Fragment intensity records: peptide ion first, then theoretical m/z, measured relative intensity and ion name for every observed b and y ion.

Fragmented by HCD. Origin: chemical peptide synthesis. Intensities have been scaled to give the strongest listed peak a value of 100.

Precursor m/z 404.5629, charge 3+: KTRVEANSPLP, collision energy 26
* 116.071  100 <y1>
* 229.155  6 <y2>
* 400.225  5 <b7^2>
* 443.741  71 <b8^2>
* 492.267  50 <b9^2>
* 548.809  23 <b10^2>
* 614.362  1 <b5>
* 685.399  2 <b6>
* 799.442  3 <b7>
* 886.474  12 <b8>

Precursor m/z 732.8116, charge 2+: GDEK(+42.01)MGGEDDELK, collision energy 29
* 147.113  8 <y1>
* 173.056  7 <b2>
* 260.197  9 <y2>
* 302.098  7 <b3>
* 389.239  5 <y3>
* 472.204  32 <b4>
* 504.266  6 <y4>
* 582.266  9 <y10^2>
* 603.244  7 <b5>
* 619.293  8 <y5>
* 646.787  1 <y11^2>
* 660.266  2 <b6>
* 748.336  5 <y6>
* 805.357  15 <y7>
* 862.379  100 <y8>
* 993.419  71 <y9>
* 1163.525  8 <y10>

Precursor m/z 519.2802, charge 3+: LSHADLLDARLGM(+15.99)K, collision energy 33
* 147.113  10 <y1>
* 201.123  10 <b2>
* 294.148  2 <y2>
* 338.182  15 <b3>
* 346.200  100 <y6^2>
* 351.170  2 <y3>
* 403.713  2 <y7^2>
* 409.219  8 <b4>
* 460.255  20 <y8^2>
* 464.254  4 <y4>
* 516.797  12 <y9^2>
* 524.246  15 <b5>
* 546.793  1 <b10^2>
* 574.311  13 <y10^2>
* 603.336  2 <b11^2>
* 609.829  32 <y11^2>
* 631.846  5 <b12^2>
* 637.330  17 <b6>
* 678.359  14 <y12^2>
* 691.392  10 <y6>
* 705.364  2 <b13^2>
* 721.875  9 <y13^2>
* 750.414  3 <b7>
* 806.419  15 <y7>
* 865.441  12 <b8>
* 919.503  8 <y8>
* 1032.587  2 <y9>
* 1147.614  3 <y10>
* 1218.651  3 <y11>

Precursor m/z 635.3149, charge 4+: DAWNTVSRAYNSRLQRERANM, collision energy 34
* 150.058  7 <y1>
* 187.071  15 <b2>
* 373.151  7 <b3>
* 491.239  2 <y4>
* 501.244  2 <b9^2>
* 617.983  7 <y15^3>
* 651.006  10 <y16^3>
* 684.689  29 <y17^3>
* 687.855  2 <y11^2>
* 722.703  100 <y18^3>
* 735.374  12 <b18^3>
* 759.053  2 <b19^3>
* 784.729  83 <y19^3>
* 808.409  5 <y20^3>

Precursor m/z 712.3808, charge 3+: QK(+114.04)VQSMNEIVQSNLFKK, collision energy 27
* 147.113  29 <y1>
* 275.208  9 <y2>
* 371.204  11 <b2>
* 422.276  10 <y3>
* 432.751  7 <y7^2>
* 470.272  12 <b3>
* 482.285  18 <y8^2>
* 530.248  34 <b8^2>
* 535.360  8 <y4>
* 538.827  16 <y9^2>
* 598.331  6 <b4>
* 649.403  10 <y5>
* 660.370  17 <y11^2>
* 685.363  10 <b5>
* 736.435  41 <y6>
* 769.406  26 <y13^2>
* 816.403  14 <b6>
* 833.435  36 <y14^2>
* 864.494  71 <y7>
* 882.969  45 <y15^2>
* 963.562  100 <y8>
* 1059.489  24 <b8>
* 1076.646  25 <y9>
* 1172.573  7 <b9>
* 1319.732  9 <y11>

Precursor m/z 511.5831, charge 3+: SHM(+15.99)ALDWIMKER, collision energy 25
* 175.119  9 <y1>
* 216.632  2 <y3^2>
* 225.098  65 <b2>
* 282.152  15 <y4^2>
* 304.162  7 <y2>
* 336.145  1 <b6^2>
* 338.694  13 <y5^2>
* 372.134  9 <b3>
* 429.184  10 <b7^2>
* 431.734  71 <y6^2>
* 432.257  15 <y3>
* 443.171  6 <b4>
* 485.726  5 <b8^2>
* 489.247  7 <y7^2>
* 545.789  7 <y8^2>
* 556.255  7 <b5>
* 563.297  83 <y4>
* 581.308  29 <y9^2>
* 654.826  100 <y10^2>
* 671.282  38 <b6>
* 676.381  19 <y5>
* 679.815  3 <b11^2>
* 857.361  28 <b7>
* 862.460  4 <y6>
* 970.445  6 <b8>
* 977.487  4 <y7>